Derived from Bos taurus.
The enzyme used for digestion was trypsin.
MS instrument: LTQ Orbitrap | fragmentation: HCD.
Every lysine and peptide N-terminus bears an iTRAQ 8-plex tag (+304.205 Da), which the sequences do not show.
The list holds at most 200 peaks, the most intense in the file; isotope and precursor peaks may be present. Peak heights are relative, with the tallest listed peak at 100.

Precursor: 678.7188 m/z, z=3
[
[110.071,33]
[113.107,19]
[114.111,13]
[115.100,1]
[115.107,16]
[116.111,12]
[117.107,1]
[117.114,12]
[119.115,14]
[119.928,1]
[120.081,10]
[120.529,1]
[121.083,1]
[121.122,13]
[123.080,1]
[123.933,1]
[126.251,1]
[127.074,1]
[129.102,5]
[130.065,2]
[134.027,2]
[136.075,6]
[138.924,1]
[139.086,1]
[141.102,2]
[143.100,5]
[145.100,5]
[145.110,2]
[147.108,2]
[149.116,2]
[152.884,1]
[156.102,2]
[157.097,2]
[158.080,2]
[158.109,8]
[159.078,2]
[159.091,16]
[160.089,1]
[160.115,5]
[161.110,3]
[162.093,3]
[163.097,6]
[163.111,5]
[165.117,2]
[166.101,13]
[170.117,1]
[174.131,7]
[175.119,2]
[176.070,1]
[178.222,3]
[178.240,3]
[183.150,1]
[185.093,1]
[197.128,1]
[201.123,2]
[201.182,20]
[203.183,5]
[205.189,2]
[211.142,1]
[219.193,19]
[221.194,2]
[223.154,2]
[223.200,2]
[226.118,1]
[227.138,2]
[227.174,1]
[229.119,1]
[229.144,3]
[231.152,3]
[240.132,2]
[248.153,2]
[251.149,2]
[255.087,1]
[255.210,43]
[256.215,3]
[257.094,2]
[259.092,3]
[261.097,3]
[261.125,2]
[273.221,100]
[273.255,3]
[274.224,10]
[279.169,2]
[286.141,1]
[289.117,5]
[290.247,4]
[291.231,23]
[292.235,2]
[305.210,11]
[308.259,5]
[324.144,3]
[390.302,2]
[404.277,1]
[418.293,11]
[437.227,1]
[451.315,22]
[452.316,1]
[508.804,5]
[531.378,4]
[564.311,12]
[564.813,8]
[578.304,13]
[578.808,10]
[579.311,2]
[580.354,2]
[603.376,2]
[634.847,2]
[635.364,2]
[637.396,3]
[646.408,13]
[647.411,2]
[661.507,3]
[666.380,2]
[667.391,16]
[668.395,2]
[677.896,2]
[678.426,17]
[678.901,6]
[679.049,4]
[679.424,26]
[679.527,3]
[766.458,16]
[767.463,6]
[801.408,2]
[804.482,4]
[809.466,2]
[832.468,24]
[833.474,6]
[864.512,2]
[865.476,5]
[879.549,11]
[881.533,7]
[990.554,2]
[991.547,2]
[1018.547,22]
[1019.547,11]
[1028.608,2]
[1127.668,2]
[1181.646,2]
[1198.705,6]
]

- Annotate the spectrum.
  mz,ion
110.071,immonium H
113.107,reporter
114.111,reporter
115.107,reporter
116.111,reporter
117.107,reporter
117.114,reporter
119.115,reporter
121.122,reporter
159.091,immonium W
286.141,internal LN[+0.9840]G
305.210,intact tag
390.302,a1
418.293,b1
437.227,internal WHL
451.315,y1
452.316,y1 iso1
508.804,y6++
531.378,b2
578.304,b7++
578.808,b7++ iso1
579.311,b7++ iso2
580.354,y2
634.847,b8++
646.408,b3
647.411,b3 iso1
667.391,y3
668.395,y3 iso1
766.458,y4
767.463,y4 iso1
832.468,b5
833.474,b5 iso1
879.549,y5
990.554,a6
1018.547,b6
1019.547,b6 iso1

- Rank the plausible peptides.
  ILN[+0.9840]GEWHLVSEK (confidence 99%)

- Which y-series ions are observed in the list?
  y1, y2, y3, y4, y5 and y6.

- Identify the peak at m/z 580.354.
  That's y2 at m/z 580.354, in other words the last 2 residues (EK), charge 1+.